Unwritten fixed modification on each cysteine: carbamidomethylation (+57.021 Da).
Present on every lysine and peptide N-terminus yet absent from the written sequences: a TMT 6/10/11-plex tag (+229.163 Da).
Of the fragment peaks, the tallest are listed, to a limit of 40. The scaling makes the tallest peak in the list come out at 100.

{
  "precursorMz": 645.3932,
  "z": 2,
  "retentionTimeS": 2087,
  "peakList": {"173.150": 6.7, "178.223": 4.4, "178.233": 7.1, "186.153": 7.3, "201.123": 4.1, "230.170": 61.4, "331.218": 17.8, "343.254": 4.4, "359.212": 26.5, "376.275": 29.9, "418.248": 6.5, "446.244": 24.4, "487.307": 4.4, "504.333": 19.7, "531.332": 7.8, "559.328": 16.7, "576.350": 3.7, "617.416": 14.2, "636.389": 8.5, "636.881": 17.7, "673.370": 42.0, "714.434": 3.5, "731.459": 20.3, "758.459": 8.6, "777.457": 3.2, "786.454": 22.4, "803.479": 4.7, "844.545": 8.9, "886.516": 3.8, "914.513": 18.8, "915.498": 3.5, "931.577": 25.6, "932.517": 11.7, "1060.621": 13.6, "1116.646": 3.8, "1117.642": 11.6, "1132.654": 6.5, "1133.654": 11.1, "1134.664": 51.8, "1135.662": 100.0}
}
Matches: {"ESLNLQK": "99%"}
Formula: C51[13C]8H102N12[15N]2O17
Theoretical neutral mass: 1288.7756 Da
Share of listed intensity explained: 62%
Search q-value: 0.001
Protein match: Epidermal growth factor receptor pathway substrate 15 (Eps15, A0A8I5YC99)
Precursor neutral mass: 1288.772 Da
Stretches of unproven order: none
Fragment assignments: 201.123 [int. SL]; 230.170 [whole tag]; 331.218 [a1]; 359.212 [b1]; 376.275 [y1]; 418.248 [a2]; 446.244 [b2]; 487.307 [y2-NH3]; 504.333 [y2]; 531.332 [a3]; 559.328 [b3]; 617.416 [y3]; 636.389 [precursor-H2O(2+)]; 636.881 [precursor-NH3(2+)]; 673.370 [b4]; 714.434 [y4-NH3]; 731.459 [y4]; 758.459 [a5]; 786.454 [b5]; 844.545 [y5]; 886.516 [a6]; 914.513 [b6]; 931.577 [y6]

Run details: Sample species: Rattus norvegicus. Protein cleavage by trypsin. Acquisition details: instrument Q Exactive, fragmentation HCD.